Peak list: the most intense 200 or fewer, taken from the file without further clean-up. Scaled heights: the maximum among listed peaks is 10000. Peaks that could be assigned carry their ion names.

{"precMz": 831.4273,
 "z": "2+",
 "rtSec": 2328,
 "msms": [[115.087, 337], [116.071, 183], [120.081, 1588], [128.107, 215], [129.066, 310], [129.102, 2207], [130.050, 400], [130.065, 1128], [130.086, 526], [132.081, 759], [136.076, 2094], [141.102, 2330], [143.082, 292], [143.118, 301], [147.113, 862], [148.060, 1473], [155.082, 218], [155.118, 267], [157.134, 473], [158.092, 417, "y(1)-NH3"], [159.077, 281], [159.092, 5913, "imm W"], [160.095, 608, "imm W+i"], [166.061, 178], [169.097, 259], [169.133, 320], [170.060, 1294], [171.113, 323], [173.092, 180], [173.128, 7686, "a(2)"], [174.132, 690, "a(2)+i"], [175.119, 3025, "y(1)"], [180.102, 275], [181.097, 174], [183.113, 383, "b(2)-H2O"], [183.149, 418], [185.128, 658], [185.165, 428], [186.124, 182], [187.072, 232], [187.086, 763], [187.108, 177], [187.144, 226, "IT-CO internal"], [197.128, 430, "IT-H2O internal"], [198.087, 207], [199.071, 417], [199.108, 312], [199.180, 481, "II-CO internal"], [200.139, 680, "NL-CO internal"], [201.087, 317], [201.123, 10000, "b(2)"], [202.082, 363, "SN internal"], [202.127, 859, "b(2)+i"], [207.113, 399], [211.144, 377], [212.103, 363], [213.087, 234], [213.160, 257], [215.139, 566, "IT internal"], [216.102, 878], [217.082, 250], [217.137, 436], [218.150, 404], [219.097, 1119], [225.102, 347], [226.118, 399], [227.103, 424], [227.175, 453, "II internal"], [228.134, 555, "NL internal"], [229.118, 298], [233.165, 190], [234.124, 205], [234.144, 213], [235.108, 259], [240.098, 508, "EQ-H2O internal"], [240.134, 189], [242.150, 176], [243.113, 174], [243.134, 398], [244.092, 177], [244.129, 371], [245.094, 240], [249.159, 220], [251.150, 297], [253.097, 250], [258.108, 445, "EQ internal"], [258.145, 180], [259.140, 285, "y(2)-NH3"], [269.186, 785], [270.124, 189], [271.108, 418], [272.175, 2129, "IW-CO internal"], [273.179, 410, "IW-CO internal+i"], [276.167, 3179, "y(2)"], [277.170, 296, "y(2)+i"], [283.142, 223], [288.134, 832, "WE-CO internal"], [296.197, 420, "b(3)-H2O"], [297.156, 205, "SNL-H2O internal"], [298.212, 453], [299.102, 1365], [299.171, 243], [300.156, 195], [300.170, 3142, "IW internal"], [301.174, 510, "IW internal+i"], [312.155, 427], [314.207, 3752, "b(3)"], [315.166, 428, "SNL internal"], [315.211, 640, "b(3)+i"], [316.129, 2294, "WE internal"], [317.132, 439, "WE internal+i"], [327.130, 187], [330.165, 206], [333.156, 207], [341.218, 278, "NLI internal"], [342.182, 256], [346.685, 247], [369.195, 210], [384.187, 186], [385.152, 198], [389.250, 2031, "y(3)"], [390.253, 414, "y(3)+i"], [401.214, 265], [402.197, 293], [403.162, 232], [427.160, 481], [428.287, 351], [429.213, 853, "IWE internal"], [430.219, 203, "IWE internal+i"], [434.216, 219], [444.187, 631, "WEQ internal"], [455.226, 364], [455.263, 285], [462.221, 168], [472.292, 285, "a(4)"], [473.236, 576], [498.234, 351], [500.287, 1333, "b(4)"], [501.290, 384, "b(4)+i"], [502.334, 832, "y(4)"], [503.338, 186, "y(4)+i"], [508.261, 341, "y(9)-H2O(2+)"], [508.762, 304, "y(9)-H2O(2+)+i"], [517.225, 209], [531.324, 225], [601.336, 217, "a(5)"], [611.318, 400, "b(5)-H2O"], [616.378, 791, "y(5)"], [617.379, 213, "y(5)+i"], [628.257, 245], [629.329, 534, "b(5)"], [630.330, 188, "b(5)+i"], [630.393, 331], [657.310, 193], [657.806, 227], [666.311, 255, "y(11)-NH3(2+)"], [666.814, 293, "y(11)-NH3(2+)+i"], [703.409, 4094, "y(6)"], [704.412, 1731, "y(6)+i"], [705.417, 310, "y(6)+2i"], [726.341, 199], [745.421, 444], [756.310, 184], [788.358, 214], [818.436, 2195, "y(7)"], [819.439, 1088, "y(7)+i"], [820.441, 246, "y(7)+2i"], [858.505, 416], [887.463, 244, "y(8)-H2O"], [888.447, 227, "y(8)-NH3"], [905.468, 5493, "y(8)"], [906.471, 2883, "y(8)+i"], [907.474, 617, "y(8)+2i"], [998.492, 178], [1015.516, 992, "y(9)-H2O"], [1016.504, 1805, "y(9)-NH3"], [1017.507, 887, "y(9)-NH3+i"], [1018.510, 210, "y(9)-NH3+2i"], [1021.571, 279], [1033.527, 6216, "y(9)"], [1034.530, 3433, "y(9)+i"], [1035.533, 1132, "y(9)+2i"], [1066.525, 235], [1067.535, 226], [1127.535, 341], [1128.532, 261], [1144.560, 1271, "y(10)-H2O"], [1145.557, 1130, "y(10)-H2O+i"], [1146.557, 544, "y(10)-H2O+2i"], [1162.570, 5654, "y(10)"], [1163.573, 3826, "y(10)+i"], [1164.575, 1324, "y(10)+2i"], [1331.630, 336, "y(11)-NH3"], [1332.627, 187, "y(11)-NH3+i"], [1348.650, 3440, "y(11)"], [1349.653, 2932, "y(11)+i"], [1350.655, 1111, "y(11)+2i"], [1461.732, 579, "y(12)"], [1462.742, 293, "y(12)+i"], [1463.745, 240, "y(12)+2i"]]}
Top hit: SIIWEQSDSNLITR, probability 99%
Modifications: none
Formula: C72H116N20O25
Theoretical neutral mass: 1660.8420 Da
Error: -1.2 ppm
Cleavages seen: 12 of 13
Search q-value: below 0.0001
Stretches of unproven order: S1-I2

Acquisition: Origin (species): Aliivibrio salmonicida LFI1238. Recorded for this sample: strain: LFI1238; medium: minimal medium with 1% beta-chitin as sole carbon source; time: mid-exponential phase. Digest: trypsin. Mass spectrometer: Q Exactive. Fragmentation method: HCD.